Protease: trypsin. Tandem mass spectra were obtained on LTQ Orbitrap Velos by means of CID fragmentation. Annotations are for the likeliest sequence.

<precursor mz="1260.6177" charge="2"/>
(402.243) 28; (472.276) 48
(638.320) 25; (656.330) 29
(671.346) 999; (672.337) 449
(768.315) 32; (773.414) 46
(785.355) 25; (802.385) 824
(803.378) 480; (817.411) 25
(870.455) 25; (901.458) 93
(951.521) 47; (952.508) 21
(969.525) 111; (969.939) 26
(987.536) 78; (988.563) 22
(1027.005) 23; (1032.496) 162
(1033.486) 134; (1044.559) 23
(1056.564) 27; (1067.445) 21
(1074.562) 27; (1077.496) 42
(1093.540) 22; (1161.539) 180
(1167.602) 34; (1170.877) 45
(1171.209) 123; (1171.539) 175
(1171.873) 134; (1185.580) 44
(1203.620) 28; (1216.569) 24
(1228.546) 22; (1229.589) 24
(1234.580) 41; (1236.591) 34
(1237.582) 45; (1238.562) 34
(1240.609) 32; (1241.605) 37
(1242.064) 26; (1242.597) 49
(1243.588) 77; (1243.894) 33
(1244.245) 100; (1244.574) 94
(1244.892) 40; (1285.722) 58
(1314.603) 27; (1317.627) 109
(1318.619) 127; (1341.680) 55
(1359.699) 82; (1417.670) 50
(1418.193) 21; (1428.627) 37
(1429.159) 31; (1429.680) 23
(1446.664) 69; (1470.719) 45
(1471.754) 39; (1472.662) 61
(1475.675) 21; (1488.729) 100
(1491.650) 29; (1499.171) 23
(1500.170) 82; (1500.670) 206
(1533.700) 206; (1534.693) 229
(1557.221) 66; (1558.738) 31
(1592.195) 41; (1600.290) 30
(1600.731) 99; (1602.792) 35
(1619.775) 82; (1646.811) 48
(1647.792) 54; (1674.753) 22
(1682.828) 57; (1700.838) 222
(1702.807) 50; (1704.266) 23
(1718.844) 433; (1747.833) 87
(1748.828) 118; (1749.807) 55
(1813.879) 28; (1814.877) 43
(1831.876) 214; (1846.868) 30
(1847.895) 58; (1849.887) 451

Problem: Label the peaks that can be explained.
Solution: y3+ at 402.243; b7-H2O+ at 656.330; y6+ at 671.346; b8+ at 773.414; y7-NH3+ at 785.355; y7+ at 802.385; y8+ at 901.458; b10-H2O+ at 969.525; b10+ at 987.536; y9+ at 1032.496; b11-H2O+ at 1056.564; b11+ at 1074.562; y21-NH3++ at 1093.540; y10+ at 1161.539; b12-H2O+ at 1185.580; b12+ at 1203.620; y11-NH3+ at 1243.588; y12+ at 1317.627; b14-H2O+ at 1341.680; b14+ at 1359.699; y13+ at 1446.664; b15-H2O+ at 1470.719; b15+ at 1488.729; y14+ at 1533.700; y14+ isotope at 1534.693; b16+ at 1619.775; b17-H2O+ at 1700.838; b17+ at 1718.844; y16+ at 1747.833; y16+ isotope at 1748.828; b18-H2O+ at 1831.876; b18+ at 1849.887

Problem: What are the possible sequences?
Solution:
- TTDVTGVVTLSEGVEMVMPGDNIR (confidence 99%)

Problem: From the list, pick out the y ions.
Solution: y3, y6, y7, y8, y9, y10, y12, y13, y14 and y16.

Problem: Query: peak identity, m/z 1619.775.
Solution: Assignment for m/z 1619.775: b16+, i.e. the first 16 residues (TTDVTGVVTLSEGVEM), charge 1+.